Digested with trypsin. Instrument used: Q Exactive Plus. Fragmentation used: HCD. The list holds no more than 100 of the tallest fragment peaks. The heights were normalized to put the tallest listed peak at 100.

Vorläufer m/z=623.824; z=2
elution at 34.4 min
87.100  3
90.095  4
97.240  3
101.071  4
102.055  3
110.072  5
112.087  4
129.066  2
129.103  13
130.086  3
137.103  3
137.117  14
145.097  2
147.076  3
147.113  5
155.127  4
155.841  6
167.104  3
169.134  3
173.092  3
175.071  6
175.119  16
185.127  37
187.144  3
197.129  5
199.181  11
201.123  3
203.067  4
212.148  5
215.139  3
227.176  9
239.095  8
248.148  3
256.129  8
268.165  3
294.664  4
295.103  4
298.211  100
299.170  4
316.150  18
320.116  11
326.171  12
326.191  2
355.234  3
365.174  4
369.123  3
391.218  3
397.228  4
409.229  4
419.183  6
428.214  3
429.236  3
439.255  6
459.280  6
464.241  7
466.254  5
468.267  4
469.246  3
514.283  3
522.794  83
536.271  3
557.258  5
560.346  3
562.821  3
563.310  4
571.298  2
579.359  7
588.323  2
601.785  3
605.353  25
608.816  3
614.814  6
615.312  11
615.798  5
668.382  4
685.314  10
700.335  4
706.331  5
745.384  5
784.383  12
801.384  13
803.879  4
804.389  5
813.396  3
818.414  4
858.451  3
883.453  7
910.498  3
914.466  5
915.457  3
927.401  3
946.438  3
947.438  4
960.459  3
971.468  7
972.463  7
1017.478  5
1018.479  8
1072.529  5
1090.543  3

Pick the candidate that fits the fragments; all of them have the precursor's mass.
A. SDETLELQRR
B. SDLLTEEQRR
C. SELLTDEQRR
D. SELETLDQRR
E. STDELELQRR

It's B: SDLLTEEQRR. Matching b and y ions: 5 for A, 10 for B, 5 for C, 3 for D and 3 for E.

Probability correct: 0.99
Fragment matches: 522.794: y8^2+ | 316.150: b3 | 175.119: y1 | 801.384: y6-17 | 615.312: parent-17^2+ | 614.814: parent-18^2+ | 175.071: a2 | 459.280: y3 | 914.466: y7-17 | 1072.529: b9 | 466.254: y7^2+ | 112.087: Imm-R-17 | 700.335: y5-17 | 101.071: Imm-Q | 818.414: y6 | 203.067: b2 | 102.055: Imm-E | 429.236: b4 | 514.283: y8-17^2+ | 588.323: y4 | 571.298: y4-17